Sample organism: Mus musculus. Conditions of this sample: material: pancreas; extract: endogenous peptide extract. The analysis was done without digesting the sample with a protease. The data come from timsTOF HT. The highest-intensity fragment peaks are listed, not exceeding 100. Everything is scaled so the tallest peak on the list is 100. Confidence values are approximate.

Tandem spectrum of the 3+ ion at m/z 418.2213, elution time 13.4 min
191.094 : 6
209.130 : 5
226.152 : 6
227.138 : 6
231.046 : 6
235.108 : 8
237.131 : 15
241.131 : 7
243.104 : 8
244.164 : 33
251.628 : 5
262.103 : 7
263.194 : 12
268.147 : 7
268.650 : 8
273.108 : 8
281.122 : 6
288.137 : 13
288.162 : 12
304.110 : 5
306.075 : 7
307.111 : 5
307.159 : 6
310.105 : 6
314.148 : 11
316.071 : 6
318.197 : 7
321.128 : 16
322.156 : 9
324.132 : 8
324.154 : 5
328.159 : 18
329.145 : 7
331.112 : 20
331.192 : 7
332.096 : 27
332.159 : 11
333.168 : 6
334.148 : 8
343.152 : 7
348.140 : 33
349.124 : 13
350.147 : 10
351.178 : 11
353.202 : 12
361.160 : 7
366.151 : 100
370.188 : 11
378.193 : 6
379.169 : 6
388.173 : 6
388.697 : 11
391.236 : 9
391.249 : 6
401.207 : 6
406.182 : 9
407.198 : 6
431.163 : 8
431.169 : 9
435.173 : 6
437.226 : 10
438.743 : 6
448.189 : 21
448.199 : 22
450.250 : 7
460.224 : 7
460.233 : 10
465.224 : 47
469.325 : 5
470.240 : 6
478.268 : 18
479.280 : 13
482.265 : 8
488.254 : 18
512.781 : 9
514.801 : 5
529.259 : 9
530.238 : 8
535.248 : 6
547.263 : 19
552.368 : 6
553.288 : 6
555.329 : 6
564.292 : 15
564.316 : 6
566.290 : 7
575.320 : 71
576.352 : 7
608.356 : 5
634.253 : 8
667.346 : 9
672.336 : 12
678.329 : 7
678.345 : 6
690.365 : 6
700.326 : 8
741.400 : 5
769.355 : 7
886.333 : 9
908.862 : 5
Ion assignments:
244.164,y2
391.236,y3
478.268,y4
575.320,y5
288.162,y5^2
512.781,y9^2
366.151,b3
465.224,b4
564.292,b5
678.329,b6
227.138,y2-17
672.336,y6-17
348.140,b3-18
349.124,b3-17
448.189,b4-17
547.263,b5-17
437.226,a4
314.148,internal-PSF-18
332.159,internal-PSF
351.178,internal-NHV
450.250,internal-NHVV
Peptide call: NNHVVNPSFPK
Reliability: 0.99
Competing matches: none in contention
PTMs: none | Monoisotopic mass: 1251.6360 Da | Precursor mass error: +4.8 ppm | Share of listed intensity explained: 42% | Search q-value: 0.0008 | Order not shown by the fragments: P10-K11